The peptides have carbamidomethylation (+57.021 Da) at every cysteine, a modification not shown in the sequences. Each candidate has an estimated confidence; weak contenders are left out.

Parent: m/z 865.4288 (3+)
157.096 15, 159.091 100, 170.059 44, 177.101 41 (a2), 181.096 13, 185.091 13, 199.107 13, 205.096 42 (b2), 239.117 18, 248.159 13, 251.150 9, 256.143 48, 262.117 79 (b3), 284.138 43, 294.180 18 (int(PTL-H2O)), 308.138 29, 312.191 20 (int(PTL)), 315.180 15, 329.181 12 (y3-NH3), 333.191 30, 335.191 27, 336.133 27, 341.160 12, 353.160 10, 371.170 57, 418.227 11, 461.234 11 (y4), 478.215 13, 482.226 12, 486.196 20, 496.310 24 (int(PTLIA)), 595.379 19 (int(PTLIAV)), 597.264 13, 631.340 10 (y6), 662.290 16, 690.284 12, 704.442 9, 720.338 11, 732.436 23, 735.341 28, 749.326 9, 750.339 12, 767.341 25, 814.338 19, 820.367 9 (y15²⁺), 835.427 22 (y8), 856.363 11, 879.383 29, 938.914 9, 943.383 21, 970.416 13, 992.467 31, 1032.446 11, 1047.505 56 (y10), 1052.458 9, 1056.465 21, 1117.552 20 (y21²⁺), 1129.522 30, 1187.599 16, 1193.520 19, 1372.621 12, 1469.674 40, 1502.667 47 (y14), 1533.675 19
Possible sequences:
1) GFGVPTLIAVHPENDPN[+0.9840]GFGLDQAK	highly likely, 90%
Modified residues: deamidation on N17
Calculated monoisotopic mass: 2593.2813 Da
Precursor error: -6.4 ppm
Backbone bonds with an ion: 9 of 24
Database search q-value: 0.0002
Precursor neutral mass: 2593.265 Da
Residues whose order the peaks leave open: G1-F2, P5-V10, P12-D15, P16-N17, G18-F19, G20-L21, D22-K25

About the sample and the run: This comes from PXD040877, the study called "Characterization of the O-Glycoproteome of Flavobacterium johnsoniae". organism=Flavobacterium johnsoniae UW101. Sample details: strain: UW101; material: soluble fraction; extract: SDS-PAGE gel bands, trypsin digest. Peptides were generated by digestion with trypsin. The mass spectrometer was Orbitrap Fusion Lumos.